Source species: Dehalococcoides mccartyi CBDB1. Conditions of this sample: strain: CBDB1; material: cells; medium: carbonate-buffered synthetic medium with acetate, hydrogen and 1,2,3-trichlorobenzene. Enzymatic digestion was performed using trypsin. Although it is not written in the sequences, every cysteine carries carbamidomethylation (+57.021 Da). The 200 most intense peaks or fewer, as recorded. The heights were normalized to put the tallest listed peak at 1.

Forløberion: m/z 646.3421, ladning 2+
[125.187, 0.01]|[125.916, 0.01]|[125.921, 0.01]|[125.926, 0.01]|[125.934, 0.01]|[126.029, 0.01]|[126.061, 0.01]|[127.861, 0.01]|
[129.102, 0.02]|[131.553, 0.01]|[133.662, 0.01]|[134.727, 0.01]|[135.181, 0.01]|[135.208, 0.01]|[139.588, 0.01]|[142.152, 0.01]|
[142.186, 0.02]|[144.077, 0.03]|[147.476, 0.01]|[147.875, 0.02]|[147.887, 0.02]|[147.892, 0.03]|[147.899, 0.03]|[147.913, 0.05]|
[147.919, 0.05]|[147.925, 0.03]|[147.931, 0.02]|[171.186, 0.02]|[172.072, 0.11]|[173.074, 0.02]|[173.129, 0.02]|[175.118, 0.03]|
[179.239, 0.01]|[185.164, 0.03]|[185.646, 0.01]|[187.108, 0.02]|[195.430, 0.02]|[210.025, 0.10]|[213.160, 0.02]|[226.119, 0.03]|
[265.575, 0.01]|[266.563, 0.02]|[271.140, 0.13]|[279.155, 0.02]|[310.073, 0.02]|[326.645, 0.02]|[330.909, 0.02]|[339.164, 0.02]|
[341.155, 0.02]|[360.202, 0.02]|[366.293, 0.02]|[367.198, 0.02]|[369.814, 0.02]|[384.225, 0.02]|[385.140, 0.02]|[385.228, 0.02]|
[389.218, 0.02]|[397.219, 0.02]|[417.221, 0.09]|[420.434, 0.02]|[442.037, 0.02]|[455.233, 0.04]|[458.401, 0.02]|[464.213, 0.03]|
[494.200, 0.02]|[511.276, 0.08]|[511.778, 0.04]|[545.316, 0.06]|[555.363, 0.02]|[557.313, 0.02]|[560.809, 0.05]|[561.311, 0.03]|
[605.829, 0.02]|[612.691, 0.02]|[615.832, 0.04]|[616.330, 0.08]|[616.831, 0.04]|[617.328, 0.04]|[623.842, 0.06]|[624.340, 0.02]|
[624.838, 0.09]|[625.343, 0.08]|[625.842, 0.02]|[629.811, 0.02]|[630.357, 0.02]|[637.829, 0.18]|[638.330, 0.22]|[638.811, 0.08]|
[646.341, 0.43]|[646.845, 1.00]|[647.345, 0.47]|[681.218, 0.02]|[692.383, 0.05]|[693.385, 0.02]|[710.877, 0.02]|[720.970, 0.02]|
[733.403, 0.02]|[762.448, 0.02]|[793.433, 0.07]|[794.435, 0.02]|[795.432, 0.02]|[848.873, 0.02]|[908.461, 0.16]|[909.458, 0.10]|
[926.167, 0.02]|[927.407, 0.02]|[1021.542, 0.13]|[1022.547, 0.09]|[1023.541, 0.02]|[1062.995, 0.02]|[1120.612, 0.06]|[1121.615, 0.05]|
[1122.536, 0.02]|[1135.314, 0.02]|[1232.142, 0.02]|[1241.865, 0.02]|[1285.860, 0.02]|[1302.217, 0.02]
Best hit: (carb)-QVIDTFKGQGR
Probability: 90%
Modifications: carbamylation on the N-terminus | Molecular formula: C55H90N18O18 | Calculated mass: 1290.6680 Da | Intensity explained: 40% | Bonds covered: 9 of 10 | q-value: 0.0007 | Protein's organism: Dehalococcoides mccartyi | Observed mass: 1290.670 Da
Explained peaks: 144.077 a1, 172.072 b1, 173.074 b1 isotope, 175.118 y1, 271.140 b2, 360.202 y3, 367.198 b3-NH3, 384.225 b3, 397.219 y7++, 417.221 y4, 511.276 y9++, 511.778 y9++ isotope, 545.316 y5, 560.809 y10++, 561.311 y10++ isotope, 637.829 prec-NH3++, 638.330 prec-NH3++ isotope, 646.341 prec++, 692.383 y6, 693.385 y6 isotope, 793.433 y7, 794.435 y7 isotope, 795.432 y7 2nd isotope, 908.461 y8, 909.458 y8 isotope, 1021.542 y9, 1022.547 y9 isotope, 1120.612 y10, 1121.615 y10 isotope